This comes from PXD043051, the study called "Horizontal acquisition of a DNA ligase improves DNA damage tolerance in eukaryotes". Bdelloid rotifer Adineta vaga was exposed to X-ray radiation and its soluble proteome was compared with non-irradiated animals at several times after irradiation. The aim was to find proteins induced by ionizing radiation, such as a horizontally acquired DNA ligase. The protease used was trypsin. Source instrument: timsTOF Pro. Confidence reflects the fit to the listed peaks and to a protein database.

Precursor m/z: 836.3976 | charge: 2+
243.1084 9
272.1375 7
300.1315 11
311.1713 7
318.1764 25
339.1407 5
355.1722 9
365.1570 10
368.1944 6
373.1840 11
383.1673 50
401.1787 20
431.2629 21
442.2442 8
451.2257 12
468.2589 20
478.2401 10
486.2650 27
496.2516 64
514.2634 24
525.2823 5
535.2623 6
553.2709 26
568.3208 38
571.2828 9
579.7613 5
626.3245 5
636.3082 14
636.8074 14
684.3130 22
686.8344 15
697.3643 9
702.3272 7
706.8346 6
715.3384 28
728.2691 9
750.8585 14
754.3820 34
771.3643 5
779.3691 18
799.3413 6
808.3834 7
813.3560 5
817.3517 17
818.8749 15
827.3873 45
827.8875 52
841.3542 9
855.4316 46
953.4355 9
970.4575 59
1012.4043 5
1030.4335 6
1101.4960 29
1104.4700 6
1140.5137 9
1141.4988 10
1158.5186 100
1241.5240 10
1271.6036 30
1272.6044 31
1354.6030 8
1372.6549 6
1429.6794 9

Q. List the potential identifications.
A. GGGAGTLGMDTGEHLGNK
Match confidence: 0.99

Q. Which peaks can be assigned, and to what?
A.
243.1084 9 b4
272.1375 7 a5
300.1315 11 b5
311.1713 7 ?
318.1764 25 y3
339.1407 5 ?
355.1722 9 ?
365.1570 10 ?
368.1944 6 ?
373.1840 11 a6
383.1673 50 b6-H2O
401.1787 20 b6
431.2629 21 y4
442.2442 8 ?
451.2257 12 ?
468.2589 20 ?
478.2401 10 ?
486.2650 27 a7
496.2516 64 b7-H2O
514.2634 24 b7
525.2823 5 ?
535.2623 6 ?
553.2709 26 b8-H2O
568.3208 38 y5
571.2828 9 b8
579.7613 5 y11 2+
626.3245 5 ?
636.3082 14 y12 2+
636.8074 14 y12 2+ isotope
684.3130 22 b9-H2O
686.8344 15 y13 2+
697.3643 9 y6
702.3272 7 b9
706.8346 6 y14-NH3 2+
715.3384 28 y14 2+
728.2691 9 ?
750.8585 14 y15 2+
754.3820 34 y7
771.3643 5 ?
779.3691 18 y16 2+
799.3413 6 b10-H2O
808.3834 7 ?
813.3560 5 ?
817.3517 17 b10
818.8749 15 ?
827.3873 45 precursor-H2O 2+
827.8875 52 precursor-NH3 2+
841.3542 9 ?
855.4316 46 y8
953.4355 9 y9-NH3
970.4575 59 y9
1012.4043 5 ?
1030.4335 6 ?
1101.4960 29 y10
1104.4700 6 b13
1140.5137 9 y11-H2O
1141.4988 10 y11-NH3
1158.5186 100 y11
1241.5240 10 b14
1271.6036 30 y12
1272.6044 31 y12 isotope
1354.6030 8 b15
1372.6549 6 y13
1429.6794 9 y14

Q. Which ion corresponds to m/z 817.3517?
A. The signal at m/z 817.3517 corresponds to b10, namely the first 10 residues (GGGAGTLGMD), charge 1+.

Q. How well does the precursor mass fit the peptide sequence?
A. Referenced to the computed m/z of 836.3914, the error is +7.4 ppm.

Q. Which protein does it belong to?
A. LIM zinc-binding domain-containing protein (EDS130_LOCUS35649, A0A815LZR7, Adineta ricciae), residues 75 to 92; number of other genes with the same peptide: 1.